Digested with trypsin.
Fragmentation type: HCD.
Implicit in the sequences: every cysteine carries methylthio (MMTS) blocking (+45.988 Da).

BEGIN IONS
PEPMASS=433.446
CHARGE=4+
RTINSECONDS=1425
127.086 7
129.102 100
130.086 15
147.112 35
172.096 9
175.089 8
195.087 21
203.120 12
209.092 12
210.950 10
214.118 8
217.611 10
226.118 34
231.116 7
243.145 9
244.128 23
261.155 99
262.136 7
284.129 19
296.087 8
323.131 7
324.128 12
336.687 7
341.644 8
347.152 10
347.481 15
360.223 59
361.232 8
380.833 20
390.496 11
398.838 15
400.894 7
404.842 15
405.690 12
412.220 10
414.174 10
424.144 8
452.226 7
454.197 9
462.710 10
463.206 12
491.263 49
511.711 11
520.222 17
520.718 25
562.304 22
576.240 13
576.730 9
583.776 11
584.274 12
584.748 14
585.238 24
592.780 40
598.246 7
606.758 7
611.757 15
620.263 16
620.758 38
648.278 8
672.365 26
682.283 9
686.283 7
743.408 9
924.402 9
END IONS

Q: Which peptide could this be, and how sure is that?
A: HGEKDDKNDEAMVDK 0.99

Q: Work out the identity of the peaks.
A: 147.112 y1 | 262.136 y2 | 195.087 b2 | 324.128 b3 | 452.226 b4 | 284.129 b5++ | 682.283 b6 | 341.644 b6++ | 405.690 b7++ | 924.402 b8 | 462.710 b8++ | 520.222 b9++ | 347.152 b9+++ | 584.748 b10++ | 620.263 b11++ | 129.102 y1-H2O | 130.086 y1-NH3 | 244.128 y2-H2O | 217.611 b4-H2O++ | 454.197 b8-NH3++ | 511.711 b9-NH3++ | 576.240 b10-NH3++ | 611.757 b11-NH3++